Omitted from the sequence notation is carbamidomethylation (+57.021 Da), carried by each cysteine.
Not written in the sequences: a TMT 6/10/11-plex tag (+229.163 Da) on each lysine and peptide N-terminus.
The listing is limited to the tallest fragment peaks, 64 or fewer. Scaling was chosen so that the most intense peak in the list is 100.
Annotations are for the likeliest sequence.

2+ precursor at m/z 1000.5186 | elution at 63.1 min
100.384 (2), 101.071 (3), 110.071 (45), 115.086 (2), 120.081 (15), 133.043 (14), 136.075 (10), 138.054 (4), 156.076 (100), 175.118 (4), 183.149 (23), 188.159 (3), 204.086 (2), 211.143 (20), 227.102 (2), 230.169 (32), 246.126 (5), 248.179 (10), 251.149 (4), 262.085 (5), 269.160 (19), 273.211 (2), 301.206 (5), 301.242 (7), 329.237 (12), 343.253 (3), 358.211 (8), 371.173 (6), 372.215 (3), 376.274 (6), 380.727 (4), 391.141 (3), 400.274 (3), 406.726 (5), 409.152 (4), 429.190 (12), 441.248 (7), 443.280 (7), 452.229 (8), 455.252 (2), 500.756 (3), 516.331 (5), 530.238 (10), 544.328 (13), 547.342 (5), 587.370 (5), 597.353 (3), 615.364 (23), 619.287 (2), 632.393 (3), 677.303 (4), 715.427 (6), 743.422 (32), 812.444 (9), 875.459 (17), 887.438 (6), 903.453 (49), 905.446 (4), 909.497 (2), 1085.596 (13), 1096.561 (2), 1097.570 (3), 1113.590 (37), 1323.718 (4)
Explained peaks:
156.076: y1 +H
269.160: y2 +L
429.190: y3 +C
530.238: y4 +T
677.303: y5 +F
887.438: y7 +PL
1097.570: y9 +PL
329.237: b1 +V
443.280: b2 +N
544.328: b3 +T
615.364: b4 +A
743.422: b5 +Q
903.453: b6 +C
1113.590: b8 +PL
1323.718: b10 +PL
251.149: y2-18
597.353: b4-18
1096.561: b8-17
301.242: a1
516.331: a3
587.370: a4
715.427: a5
875.459: a6
1085.596: a8
183.149: internal PL-28
211.143: internal PL
262.085: internal TC
358.211: internal PLF
371.173: internal CPL
391.141: internal FTC-18
409.152: internal FTC
619.287: internal PLFTC
101.071: Q immonium
110.071: H immonium
120.081: F immonium
133.043: C(cam) immonium
230.169: intact tag
Leading candidate: VNTAQCPLPLFTCLH 99%
Modifications: only the fixed ones; Theoretical neutral mass: 1999.0222 Da; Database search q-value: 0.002; Protein match: Cytosolic phospholipase A2 (PLA2G4A, P47712); Protein positions: 319-333; Termini: one end was not made by the enzyme

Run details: The analysed material came from Homo sapiens. Conditions of this sample: strain: A549; material: cells; time: 3 days after transfection; medium: DMEM with 10% fetal calf serum; mixed conditions: siControl and siKMT9alpha knock-down, 4 replicates each. The protein sample was treated with trypsin for digestion. Setup: Q Exactive, HCD.